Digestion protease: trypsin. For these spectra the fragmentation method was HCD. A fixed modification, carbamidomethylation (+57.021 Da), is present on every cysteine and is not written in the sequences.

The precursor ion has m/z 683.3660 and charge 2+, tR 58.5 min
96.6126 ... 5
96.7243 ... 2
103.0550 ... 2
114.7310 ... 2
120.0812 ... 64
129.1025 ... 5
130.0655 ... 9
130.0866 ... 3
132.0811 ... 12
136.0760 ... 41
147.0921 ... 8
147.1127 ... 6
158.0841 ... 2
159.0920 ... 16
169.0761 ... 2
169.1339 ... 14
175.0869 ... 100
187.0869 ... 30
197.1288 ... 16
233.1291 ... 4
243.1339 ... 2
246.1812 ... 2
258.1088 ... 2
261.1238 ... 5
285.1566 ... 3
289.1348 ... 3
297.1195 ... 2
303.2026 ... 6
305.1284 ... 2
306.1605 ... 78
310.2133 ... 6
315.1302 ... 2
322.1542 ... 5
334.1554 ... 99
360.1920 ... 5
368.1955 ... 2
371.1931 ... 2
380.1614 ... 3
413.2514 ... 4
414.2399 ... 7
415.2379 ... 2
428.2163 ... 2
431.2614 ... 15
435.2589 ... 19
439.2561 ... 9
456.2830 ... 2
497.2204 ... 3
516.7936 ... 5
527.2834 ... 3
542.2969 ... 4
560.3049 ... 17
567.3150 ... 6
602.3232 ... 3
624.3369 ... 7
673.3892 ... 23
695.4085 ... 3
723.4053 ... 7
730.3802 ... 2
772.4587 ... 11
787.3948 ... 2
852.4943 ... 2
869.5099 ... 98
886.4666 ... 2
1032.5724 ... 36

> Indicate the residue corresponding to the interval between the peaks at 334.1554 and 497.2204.
The difference is 163.0650, which corresponds to tyrosine (Y), residue mass 163.0633.

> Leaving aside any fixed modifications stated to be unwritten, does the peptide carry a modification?
The answer is no.

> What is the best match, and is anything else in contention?
FWYPVIEQGVK - 99%

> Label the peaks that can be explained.
immonium F 120.0812 | y1-H2O 129.1025 | y1-NH3 130.0866 | immonium Y 136.0760 | y1 147.1127 | immonium W 159.0920 | internal PV-CO 169.1339 | internal PV 197.1288 | internal YP-CO 233.1291 | internal IE 243.1339 | y2 246.1812 | internal EQ 258.1088 | internal YP 261.1238 | internal QGV 285.1566 | internal EQG-H2O 297.1195 | y3 303.2026 | a2 306.1605 | internal PVI 310.2133 | internal EQG 315.1302 | b2 334.1554 | internal YPV 360.1920 | internal IEQ 371.1931 | y4-H2O 413.2514 | y4-NH3 414.2399 | internal IEQG 428.2163 | y4 431.2614 | y8²⁺ 435.2589 | internal PVIE 439.2561 | b3 497.2204 | y9²⁺ 516.7936 | y5-H2O 542.2969 | y5 560.3049 | internal PVIEQ 567.3150 | internal PVIEQG 624.3369 | y6 673.3892 | y7 772.4587 | y8 869.5099 | y9 1032.5724

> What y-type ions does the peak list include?
y1, y2, y3, y4, y5, y6, y7, y8 and y9.

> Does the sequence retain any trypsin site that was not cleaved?
Zero.

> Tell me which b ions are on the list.
b2 and b3.